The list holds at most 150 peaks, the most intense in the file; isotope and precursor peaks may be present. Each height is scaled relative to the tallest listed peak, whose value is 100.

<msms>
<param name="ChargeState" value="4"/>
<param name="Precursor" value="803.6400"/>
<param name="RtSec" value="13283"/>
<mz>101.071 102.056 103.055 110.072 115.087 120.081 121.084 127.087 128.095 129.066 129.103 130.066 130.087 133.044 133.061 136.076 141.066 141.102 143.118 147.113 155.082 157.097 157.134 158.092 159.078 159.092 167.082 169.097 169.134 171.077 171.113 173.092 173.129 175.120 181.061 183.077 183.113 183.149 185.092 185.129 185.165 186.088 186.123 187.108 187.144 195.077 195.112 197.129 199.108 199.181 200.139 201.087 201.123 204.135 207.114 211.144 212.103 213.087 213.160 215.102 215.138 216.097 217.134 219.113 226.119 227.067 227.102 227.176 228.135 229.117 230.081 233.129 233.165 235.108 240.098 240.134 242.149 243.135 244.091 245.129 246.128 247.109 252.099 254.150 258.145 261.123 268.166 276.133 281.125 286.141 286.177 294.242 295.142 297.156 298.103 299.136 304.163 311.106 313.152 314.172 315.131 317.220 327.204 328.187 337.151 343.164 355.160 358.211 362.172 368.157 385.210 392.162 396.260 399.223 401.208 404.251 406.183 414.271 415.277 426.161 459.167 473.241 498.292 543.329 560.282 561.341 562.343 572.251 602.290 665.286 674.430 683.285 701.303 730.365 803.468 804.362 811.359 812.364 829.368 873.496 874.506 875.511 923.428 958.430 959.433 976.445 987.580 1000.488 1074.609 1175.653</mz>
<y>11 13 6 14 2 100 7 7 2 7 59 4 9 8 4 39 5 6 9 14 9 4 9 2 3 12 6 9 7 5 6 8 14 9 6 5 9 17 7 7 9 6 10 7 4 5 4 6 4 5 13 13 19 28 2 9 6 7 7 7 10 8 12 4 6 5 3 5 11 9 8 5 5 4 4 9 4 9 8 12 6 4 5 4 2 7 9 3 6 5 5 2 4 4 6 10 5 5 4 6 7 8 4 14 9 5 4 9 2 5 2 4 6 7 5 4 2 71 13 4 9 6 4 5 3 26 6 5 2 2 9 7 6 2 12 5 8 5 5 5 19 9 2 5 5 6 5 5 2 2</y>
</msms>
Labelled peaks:
101.071: imm Q
102.056: a1
120.081: imm F
121.084: imm F iso1
129.103: y1-H2O
130.087: y1-NH3
133.044: imm C(cam)
147.113: y1
173.092: a2
183.077: b2-H2O
186.123: y2-H2O
187.108: y2-NH3
201.087: b2
204.135: y2
268.166: int PLG
281.125: int PSN-H2O
298.103: b3-H2O
299.136: int PSN
314.172: int LAE
315.131: int ADQ
317.220: y3
358.211: int IFP
396.260: y4-H2O
406.183: b7-H2O++
414.271: y4
415.277: y4 iso1
426.161: b4-H2O
459.167: int PSNC(cam)
561.341: y5
562.343: y5 iso1
572.251: int PSNC(cam)L
674.430: y6
701.303: b6
811.359: b7-H2O
812.364: b7-H2O iso1
829.368: b7
874.506: y8
875.511: y8 iso1
958.430: b8-H2O
959.433: b8-H2O iso1
976.445: b8
987.580: y9
1074.609: y10
ID: EADQKEQFSQGSPSNC(cam)LETSLAEIFPLGK via the M+1 peak (prob. 0.90)
Modified residues: carbamidomethylation on C16
Chemical formula: C138H216N36O50S
Bond coverage: 13 of 28
Protein match: Fructose-2,6-bisphosphatase TIGAR (TIGAR, Q9NQ88)
Protein's organism: Homo sapiens
Order taken from the database: E1-A2, D3-E6, S9-T19, A22-E23

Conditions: The origin of the sample is Homo sapiens. The sample: strain: HUVEC (primary human umbilical vein endothelial cells); material: endothelial cells; treatment: interleukin 1-beta; extract: cytoplasmic fraction; method: Q Exactive, data-dependent acquisition, label-free. The enzyme used for digestion was trypsin. Fragmentation was carried out by HCD.